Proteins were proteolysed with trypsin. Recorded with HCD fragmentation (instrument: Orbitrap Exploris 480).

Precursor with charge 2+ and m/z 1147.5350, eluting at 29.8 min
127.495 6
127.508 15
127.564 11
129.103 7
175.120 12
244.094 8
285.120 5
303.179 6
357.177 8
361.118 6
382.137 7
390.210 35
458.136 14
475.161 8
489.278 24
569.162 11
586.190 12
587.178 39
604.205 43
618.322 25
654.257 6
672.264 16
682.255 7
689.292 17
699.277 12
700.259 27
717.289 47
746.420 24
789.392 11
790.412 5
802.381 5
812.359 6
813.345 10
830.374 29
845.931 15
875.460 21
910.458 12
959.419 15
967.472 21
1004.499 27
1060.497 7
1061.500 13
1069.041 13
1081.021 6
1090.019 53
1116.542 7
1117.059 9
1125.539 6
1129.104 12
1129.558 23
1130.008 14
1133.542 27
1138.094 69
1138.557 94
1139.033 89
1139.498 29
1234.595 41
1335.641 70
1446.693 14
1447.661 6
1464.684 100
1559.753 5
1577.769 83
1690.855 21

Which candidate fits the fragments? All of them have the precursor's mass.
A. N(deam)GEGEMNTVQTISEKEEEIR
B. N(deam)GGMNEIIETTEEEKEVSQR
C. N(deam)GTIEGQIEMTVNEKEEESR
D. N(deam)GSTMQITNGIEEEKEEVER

Best fit: B
Ion matches (b and y): 3 for A, 26 for B, 3 for C and 4 for D.

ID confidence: firm, 99%
Assigned peaks: 175.120 is y1, 244.094 is internal NE, 303.179 is y2, 357.177 is internal NEI, 361.118 is b4, 390.210 is y3, 458.136 is b5-NH3, 475.161 is b5, 489.278 is y4, 586.190 is b6-H2O, 587.178 is b6-NH3, 604.205 is b6, 618.322 is y5, 689.292 is a7, 699.277 is b7-H2O, 700.259 is b7-NH3, 717.289 is b7, 746.420 is y6, 789.392 is y13++, 802.381 is a8, 812.359 is b8-H2O, 813.345 is b8-NH3, 830.374 is b8, 845.931 is y14++, 875.460 is y7, 910.458 is y15++, 959.419 is b9, 967.472 is y16++, 1004.499 is y8, 1061.500 is y18++, 1090.019 is y19++, 1133.542 is y9, 1234.595 is y10, 1335.641 is y11, 1447.661 is y12-NH3, 1464.684 is y12, 1559.753 is y13-H2O, 1577.769 is y13, 1690.855 is y14